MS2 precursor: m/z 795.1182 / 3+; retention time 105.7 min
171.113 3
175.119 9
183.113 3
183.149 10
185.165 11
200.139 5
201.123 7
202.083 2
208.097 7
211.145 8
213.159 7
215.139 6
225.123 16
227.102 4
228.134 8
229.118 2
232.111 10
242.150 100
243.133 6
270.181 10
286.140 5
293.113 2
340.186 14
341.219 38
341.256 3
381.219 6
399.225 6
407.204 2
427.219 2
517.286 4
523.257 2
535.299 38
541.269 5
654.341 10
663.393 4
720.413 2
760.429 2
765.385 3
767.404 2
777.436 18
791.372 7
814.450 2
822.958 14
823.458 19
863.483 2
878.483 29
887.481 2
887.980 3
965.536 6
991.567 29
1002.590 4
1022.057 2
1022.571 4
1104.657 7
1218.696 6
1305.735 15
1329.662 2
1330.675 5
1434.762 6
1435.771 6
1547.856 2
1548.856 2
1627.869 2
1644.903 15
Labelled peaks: 171.113 (int. IG), 183.149 (int. PL-CO), 185.165 (int. VI-CO), 200.139 (int. QV-CO), 201.123 (int. VE-CO), 202.083 (int. SN), 211.145 (int. PL), 213.159 (int. VI), 215.139 (int. LT), 225.123 (b2-NH3), 227.102 (int. EP), 228.134 (int. QV), 229.118 (int. VE), 242.150 (b2), 243.133 (int. LE), 270.181 (int. VIG), 286.140 (int. GVE), 340.186 (int. EPL), 341.219 (b3), 381.219 (y3), 399.225 (int. IGVE), 427.219 (int. PLES), 535.299 (y5), 654.341 (int. PLESNI), 663.393 (y6), 720.413 (y7), 777.436 (y8), 814.450 (y16-NH3 2+), 822.958 (y16 2+), 823.458 (y16 2+ isotope), 878.483 (y9), 887.481 (y17 2+), 887.980 (y17 2+ isotope), 965.536 (y19 2+), 991.567 (y10), 1022.057 (y20 2+), 1104.657 (y11), 1218.696 (y12), 1305.735 (y13), 1434.762 (y14), 1435.771 (y14 isotope), 1547.856 (y15), 1548.856 (y15 isotope), 1627.869 (y16-NH3), 1644.903 (y16)
Candidate sequences:
1. IQVIGVEPLESNILTGGKPGPHK [very high, 99%]
Modified residues: none; Calculated monoisotopic mass: 2382.3271 Da; Precursor mass error: +2.4 ppm; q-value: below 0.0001; Measured neutral mass: 2382.333 Da; Order not shown by the fragments: I1-Q2, G5-V6, P19-G20, P21-K23

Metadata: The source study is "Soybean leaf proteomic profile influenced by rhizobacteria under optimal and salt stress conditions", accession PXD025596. Source organism: Glycine max. Sample conditions: material: leaf; setting: growth chamber, vermiculite; time: 28 days after planting. Enzyme: trypsin. The instrument in this experiment was Q Exactive HF.